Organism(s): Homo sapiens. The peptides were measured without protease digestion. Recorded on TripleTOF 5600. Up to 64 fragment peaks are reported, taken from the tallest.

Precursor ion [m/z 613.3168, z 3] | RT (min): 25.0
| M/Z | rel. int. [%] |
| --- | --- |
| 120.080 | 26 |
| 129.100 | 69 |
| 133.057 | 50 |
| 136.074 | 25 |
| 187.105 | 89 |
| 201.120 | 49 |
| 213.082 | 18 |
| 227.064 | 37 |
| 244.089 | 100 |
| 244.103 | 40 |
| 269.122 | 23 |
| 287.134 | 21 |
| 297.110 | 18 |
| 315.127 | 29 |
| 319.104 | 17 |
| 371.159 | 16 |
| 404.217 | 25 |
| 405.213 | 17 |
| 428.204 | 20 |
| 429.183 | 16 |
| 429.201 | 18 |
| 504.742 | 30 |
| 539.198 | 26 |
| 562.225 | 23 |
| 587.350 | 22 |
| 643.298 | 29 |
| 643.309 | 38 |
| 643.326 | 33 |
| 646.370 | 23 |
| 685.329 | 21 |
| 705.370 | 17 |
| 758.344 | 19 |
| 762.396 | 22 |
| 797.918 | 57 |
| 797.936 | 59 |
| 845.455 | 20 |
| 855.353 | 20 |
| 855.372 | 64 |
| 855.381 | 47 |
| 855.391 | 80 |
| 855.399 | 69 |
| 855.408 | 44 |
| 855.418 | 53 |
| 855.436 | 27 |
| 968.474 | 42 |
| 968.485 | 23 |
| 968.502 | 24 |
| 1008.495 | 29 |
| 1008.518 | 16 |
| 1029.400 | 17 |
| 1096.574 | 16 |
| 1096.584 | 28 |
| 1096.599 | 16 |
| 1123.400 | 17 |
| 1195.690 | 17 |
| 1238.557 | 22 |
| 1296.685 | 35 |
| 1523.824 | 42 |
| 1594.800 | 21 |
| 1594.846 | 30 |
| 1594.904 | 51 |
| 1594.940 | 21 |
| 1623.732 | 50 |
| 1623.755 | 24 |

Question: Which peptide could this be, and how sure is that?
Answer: DQANLTVKLPDGYEFK
Probability correct: 0.99

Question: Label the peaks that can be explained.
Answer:
| m/z | ion |
|---|---|
| 758.34 | y6 |
| 855.39 | y7 |
| 428.20 | y7^2+ |
| 968.47 | y8 |
| 1096.57 | y9 |
| 1296.69 | y11 |
| 705.37 | y12^2+ |
| 1523.82 | y13 |
| 762.40 | y13^2+ |
| 1594.85 | y14 |
| 797.94 | y14^2+ |
| 244.09 | b2 |
| 315.13 | b3 |
| 429.18 | b4 |
| 643.31 | b6 |
| 129.10 | y1-H2O |
| 405.21 | y3-H2O |
| 371.16 | y6-NH3^2+ |
| 227.06 | b2-NH3 |
| 297.11 | b3-H2O |
| 287.13 | a3 |
| 120.08 | imm F |
| 136.07 | imm Y |

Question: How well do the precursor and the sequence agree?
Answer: Taking 613.3159 as the calculated m/z, the error equals +1.5 ppm.

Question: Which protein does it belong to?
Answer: Galectin-1 (LGALS1, P09382), residues 93 to 108.

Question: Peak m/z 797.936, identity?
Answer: You are looking at y14^2+ at m/z 797.936, which corresponds to the last 14 residues (ANLTVKLPDGYEFK), charge 2+.